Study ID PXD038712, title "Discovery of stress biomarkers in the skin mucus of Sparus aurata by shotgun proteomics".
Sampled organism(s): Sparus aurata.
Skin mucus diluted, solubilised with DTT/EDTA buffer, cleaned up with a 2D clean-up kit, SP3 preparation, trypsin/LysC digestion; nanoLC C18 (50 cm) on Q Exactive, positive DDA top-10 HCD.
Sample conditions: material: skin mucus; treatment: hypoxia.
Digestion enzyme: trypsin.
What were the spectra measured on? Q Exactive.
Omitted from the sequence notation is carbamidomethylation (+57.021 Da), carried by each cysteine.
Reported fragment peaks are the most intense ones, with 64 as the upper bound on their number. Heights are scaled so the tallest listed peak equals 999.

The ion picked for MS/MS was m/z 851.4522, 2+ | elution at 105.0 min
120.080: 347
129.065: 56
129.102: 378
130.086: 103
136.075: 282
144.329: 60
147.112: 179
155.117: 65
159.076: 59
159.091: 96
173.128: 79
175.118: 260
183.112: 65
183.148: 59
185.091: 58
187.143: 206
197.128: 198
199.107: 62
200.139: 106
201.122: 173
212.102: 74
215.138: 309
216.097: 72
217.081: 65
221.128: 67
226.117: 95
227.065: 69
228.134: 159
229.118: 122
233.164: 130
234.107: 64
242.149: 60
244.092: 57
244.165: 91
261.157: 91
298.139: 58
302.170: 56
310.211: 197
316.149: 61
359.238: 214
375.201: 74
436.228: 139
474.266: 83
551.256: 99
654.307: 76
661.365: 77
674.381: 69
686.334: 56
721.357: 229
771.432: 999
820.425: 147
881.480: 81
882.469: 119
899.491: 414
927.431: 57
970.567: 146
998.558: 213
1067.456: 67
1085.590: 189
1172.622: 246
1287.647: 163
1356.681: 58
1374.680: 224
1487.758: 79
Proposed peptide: ITLSDSSVQPSLDALR
P(correct): 0.99
Formula: C72H124N20O27
Explained intensity: 59%
Bond coverage: 12 of 15
Order not fixed by the main ion series: I1-T2, S11-L12, A14-L15
Peak identities: 771.432: y7 | 899.491: y8 | 215.138: b2 | 175.118: y1 | 1172.622: y11 | 1374.680: y13 | 359.238: y3 | 998.558: y9 | 187.143: a2 | 197.128: b2-H2O | 310.211: b3-H2O | 1085.590: y10 | 201.122: int(LS) | 1287.647: y12 | 228.134: int(VQ) | 229.118: int(LD) | 882.469: y8-NH3 | 200.139: int(VQ-CO) | 226.117: int(QP) | 474.266: y4 | 881.480: y8-H2O | 173.128: int(LS-CO) | 1487.758: y14 | 674.381: y6 | 183.112: int(LS-H2O) | 316.149: int(LSD) | 1356.681: y13-H2O | 298.139: int(LSD-H2O) | 185.091: int(PS) | 302.170: int(TLS) | 686.334: b7-H2O